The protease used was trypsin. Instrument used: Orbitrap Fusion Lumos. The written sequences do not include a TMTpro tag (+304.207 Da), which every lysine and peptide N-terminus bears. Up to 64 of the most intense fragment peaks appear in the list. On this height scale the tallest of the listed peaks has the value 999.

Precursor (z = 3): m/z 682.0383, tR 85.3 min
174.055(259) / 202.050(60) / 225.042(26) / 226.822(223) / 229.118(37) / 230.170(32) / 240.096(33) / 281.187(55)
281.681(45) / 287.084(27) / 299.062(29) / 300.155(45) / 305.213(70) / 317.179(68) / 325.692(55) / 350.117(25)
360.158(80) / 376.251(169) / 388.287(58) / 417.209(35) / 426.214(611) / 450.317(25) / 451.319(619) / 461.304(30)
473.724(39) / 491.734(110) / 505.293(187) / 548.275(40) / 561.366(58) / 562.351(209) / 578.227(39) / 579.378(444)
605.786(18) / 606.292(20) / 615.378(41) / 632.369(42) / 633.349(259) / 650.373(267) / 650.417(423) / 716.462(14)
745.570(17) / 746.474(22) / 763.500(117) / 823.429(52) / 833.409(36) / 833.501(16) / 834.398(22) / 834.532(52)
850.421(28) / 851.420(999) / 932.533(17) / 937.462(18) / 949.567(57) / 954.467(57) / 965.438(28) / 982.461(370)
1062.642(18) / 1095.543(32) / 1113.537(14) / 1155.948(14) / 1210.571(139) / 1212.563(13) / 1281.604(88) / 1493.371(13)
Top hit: AEQW[Dioxidation]MLDALAQK (75%); else AEQW[Dioxidation]MIDALAQK (15%)
The sequence fits with Ile and with Leu.
Labelled peaks, taking the likeliest candidate: 229.118: internal-LD, 281.681: y2-NH3 2+, 300.155: internal-LDA, 305.213: cleaved tag, 350.117: internal-W[Dioxidation]M, 360.158: internal-MLD, 376.251: b1, 451.319: y1, 505.293: b2, 561.366: y2-H2O, 562.351: y2-NH3, 578.227: internal-W[Dioxidation]MLD, 579.378: y2, 633.349: b3, 650.417: y3, 746.474: y4-NH3, 763.500: y4, 823.429: a4, 833.409: b4-H2O, 834.398: b4-NH3, 834.532: y5, 851.420: b4, 932.533: y6-NH3, 949.567: y6, 954.467: a5, 965.438: b5-NH3, 982.461: b5, 1062.642: y7, 1095.543: b6, 1210.571: b7, 1281.604: b8